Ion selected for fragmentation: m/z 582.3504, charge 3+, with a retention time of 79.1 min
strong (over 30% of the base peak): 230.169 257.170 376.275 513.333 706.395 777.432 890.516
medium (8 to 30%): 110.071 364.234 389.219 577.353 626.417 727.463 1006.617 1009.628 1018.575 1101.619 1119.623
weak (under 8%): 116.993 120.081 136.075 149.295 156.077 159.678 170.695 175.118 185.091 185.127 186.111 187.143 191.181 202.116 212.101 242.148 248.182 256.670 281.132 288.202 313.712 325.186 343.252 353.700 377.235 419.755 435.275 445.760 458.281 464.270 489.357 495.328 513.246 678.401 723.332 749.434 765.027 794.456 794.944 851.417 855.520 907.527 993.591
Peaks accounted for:
376.275  y_1 +K[TMT6plex]
513.333  y_2 +H
257.170  y_2^2
626.417  y_3 +I
313.712  y_3^2
727.463  y_4 +T
364.234  y_4^2
855.520  y_5 +Q
377.235  b_1 +[TMT6plex]-F
464.270  b_2 +S
577.353  b_3 +L
706.395  b_4 +E
777.432  b_5 +A
890.516  b_6 +L
1018.575  b_7 +Q
1119.623  b_8 +T
419.755  y_5-NH3^2
1101.619  b_8-H2O
678.401  a_4
749.434  a_5
185.127  int. AL
242.148  int. LQ
110.071  imm H
120.081  imm F
230.169  cleaved tag
Hits: {"[TMT6plex]-FSLEALQTIHK[TMT6plex]": "99%"}
Chemical formula: C75[13C]8H135N17[15N]2O21; Monoisotopic mass: 1744.0289 Da; Precursor mass error: +0.3 ppm

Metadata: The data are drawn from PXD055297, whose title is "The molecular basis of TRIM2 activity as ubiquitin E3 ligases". The study's record names Homo sapiens and Mus musculus. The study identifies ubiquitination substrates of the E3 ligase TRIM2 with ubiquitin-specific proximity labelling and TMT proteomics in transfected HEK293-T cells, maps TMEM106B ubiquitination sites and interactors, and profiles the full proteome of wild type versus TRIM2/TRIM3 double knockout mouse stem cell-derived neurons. Lysis, reduction/alkylation, SP3 trypsin digestion, TMT isobaric labelling, pooling, offline high pH reversed-phase fractionation; nanoLC C18 with DDA on Orbitrap Fusion Lumos, positive mode. Experimental condition: method: TMT isobaric labelling, high pH reversed-phase fractionation, nanoLC-MS/MS DDA; fraction: fraction 7. Enzyme used for proteolysis: trypsin. Note that fragmentation was by HCD.